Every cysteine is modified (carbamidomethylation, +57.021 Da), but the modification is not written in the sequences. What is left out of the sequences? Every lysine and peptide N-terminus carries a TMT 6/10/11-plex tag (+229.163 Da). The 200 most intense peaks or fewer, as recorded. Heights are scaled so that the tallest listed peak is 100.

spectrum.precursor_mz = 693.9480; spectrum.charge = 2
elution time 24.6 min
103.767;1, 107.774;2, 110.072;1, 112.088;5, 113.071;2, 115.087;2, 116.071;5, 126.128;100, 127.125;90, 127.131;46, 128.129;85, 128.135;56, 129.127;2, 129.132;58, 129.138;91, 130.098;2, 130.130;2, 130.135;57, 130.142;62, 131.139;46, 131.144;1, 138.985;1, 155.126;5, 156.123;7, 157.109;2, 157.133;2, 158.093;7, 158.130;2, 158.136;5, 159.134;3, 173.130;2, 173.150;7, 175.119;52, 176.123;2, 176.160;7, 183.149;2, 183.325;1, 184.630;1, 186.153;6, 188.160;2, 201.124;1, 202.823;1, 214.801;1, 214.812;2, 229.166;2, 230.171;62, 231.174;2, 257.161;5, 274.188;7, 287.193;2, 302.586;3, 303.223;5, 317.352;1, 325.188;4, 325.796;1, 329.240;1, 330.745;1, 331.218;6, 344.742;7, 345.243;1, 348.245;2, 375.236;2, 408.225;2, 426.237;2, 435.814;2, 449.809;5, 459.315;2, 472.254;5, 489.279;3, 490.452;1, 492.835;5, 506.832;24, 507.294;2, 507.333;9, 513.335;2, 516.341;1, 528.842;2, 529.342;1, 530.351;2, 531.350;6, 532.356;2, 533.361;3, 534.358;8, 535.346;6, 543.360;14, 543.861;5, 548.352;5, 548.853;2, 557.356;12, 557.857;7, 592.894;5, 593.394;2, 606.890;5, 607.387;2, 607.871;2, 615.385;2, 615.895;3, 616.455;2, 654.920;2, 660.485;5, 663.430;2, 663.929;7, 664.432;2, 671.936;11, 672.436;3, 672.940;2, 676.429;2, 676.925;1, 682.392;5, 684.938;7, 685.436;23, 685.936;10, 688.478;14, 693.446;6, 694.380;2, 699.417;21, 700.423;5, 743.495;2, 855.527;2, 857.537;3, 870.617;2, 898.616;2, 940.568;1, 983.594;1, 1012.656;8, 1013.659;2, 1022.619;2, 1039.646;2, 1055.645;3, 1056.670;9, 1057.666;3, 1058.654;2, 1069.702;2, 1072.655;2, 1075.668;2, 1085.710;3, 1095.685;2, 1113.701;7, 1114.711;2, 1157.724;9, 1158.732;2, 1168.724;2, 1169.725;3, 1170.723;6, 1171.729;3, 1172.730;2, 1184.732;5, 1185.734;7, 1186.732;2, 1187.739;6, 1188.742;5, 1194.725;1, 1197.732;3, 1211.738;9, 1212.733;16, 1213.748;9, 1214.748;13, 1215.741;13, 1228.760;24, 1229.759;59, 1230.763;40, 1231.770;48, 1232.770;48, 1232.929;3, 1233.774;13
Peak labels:
y1	175.119
y2	274.188
y3	375.236
y4	489.279
y6	699.417
y7	1056.670
y7^2+	528.842
b1	331.218
b2	688.478
b4	898.616
b4^2+	449.809
b5	1012.656
b5^2+	506.832
b6	1113.701
b6^2+	557.356
b7^2+	606.890
y1-H2O	157.109
y1-NH3	158.093
y2-NH3	257.161
y4-NH3	472.254
y6-NH3	682.392
y7-NH3	1039.646
b6-H2O	1095.685
b6-H2O^2+	548.352
a1	303.223
a2	660.485
a4	870.617
a6	1085.710
precursor-H2O^2+	684.938
precursor-NH3^2+	685.436
internal PLN	325.188
internal PLNT	426.237
R-NH3 immonium	112.088
tag ion	230.171
reporter ion	126.128
reporter ion	127.125
reporter ion	127.131
reporter ion	128.129
reporter ion	128.135
reporter ion	129.127
reporter ion	129.132
reporter ion	129.138
reporter ion	130.130
reporter ion	130.135
reporter ion	130.142
reporter ion	131.139
reporter ion	131.144
y1 isotope	176.123
tag ion isotope	231.174
b5^2+ isotope	507.333
y7^2+ isotope	529.342
b6-H2O^2+ isotope	548.853
b6^2+ isotope	557.857
b7^2+ isotope	607.387
precursor-NH3^2+ isotope	685.936
y6 isotope	700.423
b5 isotope	1013.659
y7 isotope	1057.666
b6 isotope	1114.711
First choice: TKPLNTVR
ID confidence: near certain
PTMs: only the fixed ones
Molecular formula: C56[13C]8H113N15[15N]2O16
Calculated monoisotopic mass: 1385.8760 Da
Error: +3.9 ppm
Explained intensity: 65%
Backbone bonds with an ion: 6 of 7
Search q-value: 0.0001
Protein match: Collagen alpha-1(XII) chain (Col12a1, Q60847)
Residues: 1843-1850
Residues the ladder does not order: P3-L4

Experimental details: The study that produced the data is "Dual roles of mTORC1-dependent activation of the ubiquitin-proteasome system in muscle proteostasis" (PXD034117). The origin of the sample is Mus musculus. Experimental condition: material: skeletal muscle. The proteins underwent trypsin digestion. Instrument | Q Exactive HF.